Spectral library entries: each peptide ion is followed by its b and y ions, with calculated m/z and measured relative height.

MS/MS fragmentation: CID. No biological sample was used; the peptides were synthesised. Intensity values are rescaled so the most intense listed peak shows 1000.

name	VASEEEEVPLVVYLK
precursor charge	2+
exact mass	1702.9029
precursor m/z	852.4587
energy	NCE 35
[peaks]
387.19 20 "b4"
423.26 140 "y3"
516.23 40 "b5"
522.33 200 "y4"
621.40 40 "y5"
645.27 60 "b6"
734.48 10 "y6"
767.41 40 "y13++"
774.32 200 "b7"
831.53 1000 "y7"
873.38 250 "b8"
930.60 320 "y8"
1059.64 260 "y9"
1083.52 40 "b10"
1182.59 120 "b11"
1188.69 230 "y10"
1281.66 120 "b12"
1317.73 110 "y11"
1444.72 20 "b13"
1446.77 10 "y12"
1533.80 20 "y13"
1557.80 10 "b14"
END

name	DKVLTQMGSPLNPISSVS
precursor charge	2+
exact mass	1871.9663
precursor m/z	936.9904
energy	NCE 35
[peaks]
343.20 32 "b3"
379.18 32 "y4"
456.28 111 "b4"
557.33 79 "b5"
585.81 16 "b11++"
589.32 333 "y6"
685.39 159 "b6"
691.36 32 "b13++"
703.36 159 "y7"
747.90 143 "b14++"
791.42 190 "b15++"
816.45 476 "y8"
834.93 143 "b16++"
873.45 175 "b8"
879.48 79 "y17++"
884.47 730 "b17++"
913.50 1000 "y9"
960.48 857 "b9"
1000.53 143 "y10"
1057.55 317 "y11"
1170.62 381 "b11"
1188.59 222 "y12"
1284.66 683 "b12"
1316.65 111 "y13"
1417.70 175 "y14"
1494.80 175 "b14"
1530.78 48 "y15"
1581.83 32 "b15"
1629.85 32 "y16"
END

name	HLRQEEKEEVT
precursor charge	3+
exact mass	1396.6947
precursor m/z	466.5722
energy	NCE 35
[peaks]
204.13 14 "b3++"
219.13 28 "y2"
251.15 42 "b2"
332.68 28 "b5++"
397.20 42 "b6++"
432.20 14 "y7++"
461.25 605 "b7++"
496.23 14 "y8++"
525.77 127 "b8++"
574.28 155 "y9++"
590.29 324 "b9++"
630.83 253 "y10++"
639.83 1000 "b10++"
664.35 28 "b5"
793.40 14 "b6"
END

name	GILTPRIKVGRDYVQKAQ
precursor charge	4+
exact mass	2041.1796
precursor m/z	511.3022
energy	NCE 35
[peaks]
147.08 38 "y1"
218.11 75 "y2"
293.86 25 "b8+++"
319.70 50 "b6++"
326.89 75 "b9+++"
346.21 50 "y3"
368.70 12 "y6++"
376.24 12 "b7++"
388.54 25 "y10+++"
397.93 38 "b11+++"
426.22 162 "y7++"
431.24 262 "y11+++"
436.27 188 "b12+++"
440.29 337 "b8++"
468.94 62 "y12+++"
474.27 125 "y4"
482.30 25 "b5"
489.83 162 "b9++"
504.27 62 "y8++"
518.34 25 "b10++"
520.97 38 "y13+++"
523.65 387 "b14+++"
532.78 413 "y9++"
553.32 25 "y14+++"
566.33 150 "b15+++"
573.34 325 "y5"
582.31 888 "y10++"
587.00 75 "y15+++"
596.39 75 "b11++"
609.03 450 "b16+++"
624.70 112 "y16+++"
632.71 513 "b17+++"
646.36 950 "y11++"
653.90 50 "b12++"
662.39 150 "y17+++"
702.90 325 "y12++"
735.43 38 "b13++"
736.40 112 "y6"
751.48 1000 "b7"
784.97 137 "b14++"
849.00 275 "b15++"
851.43 38 "y7"
879.58 25 "b8"
END

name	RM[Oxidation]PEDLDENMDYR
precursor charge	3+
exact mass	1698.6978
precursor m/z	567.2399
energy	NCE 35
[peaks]
175.12 70 "y1"
201.10 30 "b3++"
292.63 10 "y4++"
304.14 80 "b2"
323.14 30 "b5++"
338.18 240 "y2"
349.65 50 "y5++"
379.68 120 "b6++"
401.20 20 "b3"
414.17 80 "y6++"
437.19 200 "b7++"
453.21 410 "y3"
471.68 100 "y7++"
501.71 520 "b8++"
528.23 50 "y8++"
530.24 80 "b4"
558.73 1000 "b9++"
584.25 180 "y4"
585.74 70 "y9++"
624.26 210 "b10++"
645.27 110 "b5"
681.77 320 "b11++"
698.29 350 "y5"
758.35 110 "b6"
763.30 240 "b12++"
772.31 20 "y12++"
827.34 90 "y6"
873.38 80 "b7"
942.36 80 "y7"
1002.42 30 "b8"
END

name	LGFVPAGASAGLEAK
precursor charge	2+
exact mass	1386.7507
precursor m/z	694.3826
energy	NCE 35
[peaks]
318.18 140 "b3"
417.25 150 "b4"
486.26 100 "y11++"
517.30 10 "y5"
535.80 50 "y12++"
585.34 20 "b6"
588.34 10 "y6"
642.36 10 "b7"
675.37 30 "y7"
713.40 20 "b8"
746.40 20 "y8"
803.43 40 "y9"
874.46 20 "y10"
971.52 1000 "y11"
1070.58 20 "y12"
1170.62 20 "b13"
END

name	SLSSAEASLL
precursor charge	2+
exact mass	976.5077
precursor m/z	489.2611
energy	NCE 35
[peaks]
201.12 165 "b2"
245.19 217 "y2"
288.16 62 "b3"
332.22 247 "y3"
375.19 196 "b4"
403.26 938 "y4"
446.22 495 "b5"
532.30 474 "y5"
575.27 907 "b6"
603.33 103 "y6"
646.30 433 "b7"
690.37 62 "y7"
733.34 320 "b8"
777.40 165 "y8"
846.42 1000 "b9"
END

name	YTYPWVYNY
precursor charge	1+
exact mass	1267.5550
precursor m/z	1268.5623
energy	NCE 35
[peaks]
558.26 20 "y4"
711.31 50 "b5"
810.38 360 "b6"
841.39 1000 "y6"
973.45 160 "b7"
1004.45 370 "y7"
1087.49 150 "b8"
1105.50 20 "y8"
END

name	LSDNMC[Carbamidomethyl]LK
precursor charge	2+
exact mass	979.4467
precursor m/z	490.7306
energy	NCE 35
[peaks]
147.11 44 "y1"
201.12 231 "b2"
260.20 44 "y2"
316.15 44 "b3"
390.67 33 "y6++"
420.23 198 "y3"
430.19 44 "b4"
434.19 517 "y7++"
551.27 121 "y4"
561.23 55 "b5"
665.31 220 "y5"
721.26 33 "b6"
780.34 1000 "y6"
834.35 110 "b7"
867.37 549 "y7"
END

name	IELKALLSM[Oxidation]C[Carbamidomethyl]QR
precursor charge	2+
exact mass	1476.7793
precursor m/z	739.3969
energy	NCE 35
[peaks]
243.13 111 "b2"
303.18 19 "y2"
356.22 111 "b3"
462.23 167 "y7++"
463.21 241 "y3"
484.31 93 "b4"
555.35 222 "b5"
561.79 259 "y9++"
588.31 19 "b10++"
610.24 204 "y4"
618.33 1000 "y10++"
668.43 278 "b6"
682.85 74 "y11++"
697.28 722 "y5"
781.52 370 "b7"
810.36 574 "y6"
868.55 74 "b8"
923.44 556 "y7"
994.48 815 "y8"
1015.59 56 "b9"
1122.58 93 "y9"
1235.66 37 "y10"
1303.67 56 "b11"
END

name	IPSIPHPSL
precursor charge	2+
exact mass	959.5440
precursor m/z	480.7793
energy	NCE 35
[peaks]
211.14 70 "b2"
219.13 10 "y2"
298.18 30 "b3"
316.19 140 "y3"
411.26 30 "b4"
415.23 130 "b8++"
424.24 1000 "y8++"
453.25 10 "y4"
550.30 120 "y5"
645.37 120 "b6"
663.38 10 "y6"
750.41 170 "y7"
829.46 20 "b8"
847.47 90 "y8"
END

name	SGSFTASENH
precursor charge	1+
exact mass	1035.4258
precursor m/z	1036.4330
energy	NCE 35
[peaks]
399.16 230 "y3"
480.21 70 "b5"
486.19 1000 "y4"
551.25 120 "b6"
557.23 530 "y5"
638.28 160 "b7"
658.28 510 "y6"
767.32 460 "b8"
805.35 390 "y7"
881.36 610 "b9"
892.38 630 "y8"
949.40 110 "y9"
END

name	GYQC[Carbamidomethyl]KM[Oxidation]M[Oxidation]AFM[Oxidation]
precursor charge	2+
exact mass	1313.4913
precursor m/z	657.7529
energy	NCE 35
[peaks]
221.09 30 "b2"
313.12 500 "y2"
349.15 90 "b3"
384.16 170 "y3"
483.68 20 "y7++"
501.70 80 "b8++"
509.18 160 "b4"
531.19 180 "y4"
547.71 1000 "y8++"
575.23 500 "b9++"
629.24 70 "y9++"
637.28 80 "b5"
678.23 180 "y5"
784.31 60 "b6"
806.32 190 "y6"
931.35 250 "b7"
966.36 580 "y7"
1002.38 600 "b8"
1094.41 60 "y8"
1149.45 740 "b9"
END